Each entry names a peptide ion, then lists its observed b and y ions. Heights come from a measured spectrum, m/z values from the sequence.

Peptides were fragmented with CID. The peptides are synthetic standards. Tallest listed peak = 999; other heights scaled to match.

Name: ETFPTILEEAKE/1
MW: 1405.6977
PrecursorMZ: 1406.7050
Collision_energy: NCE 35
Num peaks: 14
476.235 85 y4
605.278 206 y5
689.350 141 b6
718.362 369 y6
802.435 194 b7
831.446 208 y7
931.477 134 b8
932.494 38 y8
1029.546 999 y9
1060.520 162 b9
1131.557 380 b10
1176.615 365 y10
1259.652 157 b11
1277.662 207 y11

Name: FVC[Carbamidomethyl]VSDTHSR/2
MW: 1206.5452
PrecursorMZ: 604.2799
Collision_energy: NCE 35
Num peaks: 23
175.119 28 y1
247.144 104 b2
262.151 53 y2
308.146 3 y5^2
351.662 17 y6^2
399.210 61 y3
401.196 11 y7^2
407.175 273 b3
481.211 999 y8^2
500.258 202 y4
506.243 55 b4
517.224 14 b9^2
530.746 109 y9^2
593.275 36 b5
615.284 137 y5
702.317 617 y6
708.302 40 b6
801.385 356 y7
809.350 27 b7
946.409 52 b8
961.416 466 y8
1033.441 55 b9
1060.484 11 y9

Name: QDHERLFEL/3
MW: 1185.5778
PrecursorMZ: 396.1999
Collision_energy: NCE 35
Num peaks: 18
132.102 73 y1
191.079 1 b3^2
244.093 5 b2
255.601 1 b4^2
261.145 6 y2
333.651 5 b5^2
381.152 25 b3
390.193 1 b6^2
403.724 1 y6^2
408.213 2 y3
463.728 59 b7^2
472.253 4 y7^2
528.249 999 b8^2
666.295 1 b5
677.398 3 y5
779.379 1 b6
806.441 1 y6
926.448 1 b7

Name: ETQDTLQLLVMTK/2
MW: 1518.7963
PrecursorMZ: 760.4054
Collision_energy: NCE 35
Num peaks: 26
231.098 12 b2
248.160 71 y2
359.156 58 b3
379.201 686 y3
473.294 24 y8^2
474.183 91 b4
478.269 999 y4
523.818 35 y9^2
575.231 132 b5
581.331 52 y10^2
591.353 460 y5
645.360 323 y11^2
695.884 180 y12^2
704.438 467 y6
816.373 80 b7
832.496 639 y7
929.457 139 b8
945.580 483 y8
1042.542 347 b9
1046.628 360 y9
1141.610 470 b10
1161.655 229 y10
1272.650 83 b11
1289.713 70 y11
1373.698 144 b12
1390.761 10 y12

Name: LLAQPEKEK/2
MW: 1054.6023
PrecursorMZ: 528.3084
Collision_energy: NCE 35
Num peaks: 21
227.175 296 b2
267.150 1 y4^2
276.155 23 y2
298.213 87 b3
315.676 65 y5^2
379.706 10 y6^2
390.734 1 b7^2
404.250 87 y3
415.224 384 y7^2
426.271 100 b4
455.256 2 b8^2
471.766 289 y8^2
523.324 1 b5
533.293 8 y4
630.346 999 y5
652.366 57 b6
758.404 115 y6
780.461 15 b7
829.441 750 y7
909.504 83 b8
942.525 27 y8

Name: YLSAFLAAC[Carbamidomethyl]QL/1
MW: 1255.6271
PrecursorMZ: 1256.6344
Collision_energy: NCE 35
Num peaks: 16
364.187 3 b3
420.191 71 y3
435.224 10 b4
491.228 50 y4
562.265 152 y5
582.292 41 b5
675.349 272 y6
695.376 144 b6
766.413 409 b7
822.418 179 y7
837.451 647 b8
893.455 87 y8
980.487 190 y9
997.481 560 b9
1093.571 5 y10
1125.540 999 b10

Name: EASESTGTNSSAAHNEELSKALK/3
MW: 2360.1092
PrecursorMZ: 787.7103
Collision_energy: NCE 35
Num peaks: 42
260.197 3 y2
288.119 7 b3
330.226 3 y6^2
331.234 9 y3
417.162 14 b4
459.269 5 y8^2
459.329 5 y4
504.194 10 b5
516.290 52 y9^2
546.361 13 y5
584.820 27 y10^2
605.241 16 b6
620.338 60 y11^2
655.857 50 y12^2
659.445 33 y6
662.263 13 b7
699.373 54 y13^2
742.889 131 y14^2
788.488 6 y7
799.910 186 y15^2
850.434 220 y16^2
851.843 48 b17^2
877.353 4 b9
878.945 996 y17^2
917.530 3 y8
929.469 806 y18^2
951.901 7 b19^2
964.385 79 b10
972.985 999 y19^2
1031.573 51 y9
1037.506 182 y20^2
1081.022 626 y21^2
1108.009 22 b22^2
1116.541 7 y22^2
1122.455 3 b12
1168.632 10 y10
1193.492 2 b13
1239.669 3 y11
1330.551 5 b14
1484.770 1 y14
1598.813 1 y15
1756.882 1 y17